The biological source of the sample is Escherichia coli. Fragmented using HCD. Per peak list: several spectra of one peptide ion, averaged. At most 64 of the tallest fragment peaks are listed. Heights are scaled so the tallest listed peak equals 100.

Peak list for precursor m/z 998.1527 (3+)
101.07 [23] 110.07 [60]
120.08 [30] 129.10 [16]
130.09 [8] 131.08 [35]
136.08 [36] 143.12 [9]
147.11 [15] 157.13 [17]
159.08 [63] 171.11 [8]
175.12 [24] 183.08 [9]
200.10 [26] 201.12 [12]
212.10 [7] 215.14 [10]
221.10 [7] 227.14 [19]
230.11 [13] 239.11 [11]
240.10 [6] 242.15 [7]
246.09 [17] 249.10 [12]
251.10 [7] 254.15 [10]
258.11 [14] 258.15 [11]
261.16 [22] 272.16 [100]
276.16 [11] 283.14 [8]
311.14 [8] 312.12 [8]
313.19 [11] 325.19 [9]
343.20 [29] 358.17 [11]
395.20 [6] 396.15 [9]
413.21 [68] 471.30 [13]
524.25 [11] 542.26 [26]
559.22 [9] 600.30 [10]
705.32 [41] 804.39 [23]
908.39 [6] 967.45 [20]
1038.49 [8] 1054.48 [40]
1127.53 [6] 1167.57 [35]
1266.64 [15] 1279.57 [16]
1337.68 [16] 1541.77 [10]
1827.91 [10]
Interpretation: SALAQEATQQHGTQGFAVLSYVYEHEK
Confidence: confident
Mods: none
Elemental formula: C132H198N36O44
Theoretical neutral mass: 2991.4363 Da
Matched intensity: 81%
Cleavages seen: 17 of 26
Protein: Nickel-responsive regulator (nikR, P0A6Z6)
Location: 38-64
Species: Escherichia coli
Stretches of unproven order: S1-A2, Q5-E6, A7-H11, G12-Q14, G15-F16
Peak assignments: y1+ 147.11, y2+ 276.16, y3+ 413.21, y4+ 542.26, y5+ 705.32, y6+ 804.39, y7+ 967.45, y8+ 1054.48, y9+ 1167.57, y10+ 1266.64, y11+ 1337.68, y13+ 1541.77, y16+ 1827.91, b2+ 159.08, b3+ 272.16, b4+ 343.20, b6+ 600.30, y1-H2O+ 129.10, y1-NH3+ 130.09, y2-H2O+ 258.15, y3-H2O+ 395.20, y4-H2O+ 524.25, y18-NH3++ 1038.49, b3-H2O+ 254.15, b4-H2O+ 325.19, a2+ 131.08, internal-AV-CO 143.12, internal-AV 171.11, internal-AQ 200.10, internal-LS 201.12, internal-TQ-H2O 212.10, internal-TQ 230.11, internal-QE-H2O 240.10, internal-SY 251.10, internal-QE 258.11, internal-LAQ 313.19, internal-TQQ 358.17, internal-EHE 396.15, internal-YEHE 559.22, imm(Q) 101.07, imm(H) 110.07, imm(F) 120.08, imm(Y) 136.08